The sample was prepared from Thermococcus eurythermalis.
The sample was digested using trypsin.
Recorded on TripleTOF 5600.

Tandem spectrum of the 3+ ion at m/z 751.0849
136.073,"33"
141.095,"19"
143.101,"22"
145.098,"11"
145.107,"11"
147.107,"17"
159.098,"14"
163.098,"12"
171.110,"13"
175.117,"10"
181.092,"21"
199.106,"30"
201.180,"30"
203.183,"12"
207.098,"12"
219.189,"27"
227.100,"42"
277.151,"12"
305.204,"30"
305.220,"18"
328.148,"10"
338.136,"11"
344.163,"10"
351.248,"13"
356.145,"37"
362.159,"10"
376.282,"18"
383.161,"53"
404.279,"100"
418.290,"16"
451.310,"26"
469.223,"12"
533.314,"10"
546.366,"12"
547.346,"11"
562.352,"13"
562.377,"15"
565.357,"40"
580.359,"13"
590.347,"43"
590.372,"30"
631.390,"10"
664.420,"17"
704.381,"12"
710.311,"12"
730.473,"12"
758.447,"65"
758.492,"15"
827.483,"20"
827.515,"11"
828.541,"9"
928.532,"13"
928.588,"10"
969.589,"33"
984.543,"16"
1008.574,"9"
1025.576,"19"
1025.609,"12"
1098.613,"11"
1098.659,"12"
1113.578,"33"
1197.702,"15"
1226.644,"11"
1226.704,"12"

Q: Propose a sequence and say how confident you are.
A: (+304.21)-VWPAPEELPTYVNK(+304.21)
Certainty: high, 99%

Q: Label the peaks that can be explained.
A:
136.073,imm. Y
356.145,PEE internal
376.282,a1+
404.279,b1+
451.310,y1+
469.223,PEEL internal
547.346,y2-H2O+
562.377,a2+
565.357,y2+
590.372,b2+
664.420,y3+
758.447,b4+
827.483,y4+
928.532,y5+
984.543,b6+
1008.574,y6-NH3+
1025.609,y6+
1113.578,b7+
1226.644,b8+

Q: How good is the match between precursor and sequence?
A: The expected m/z is 751.0909, making the error -8.0 ppm.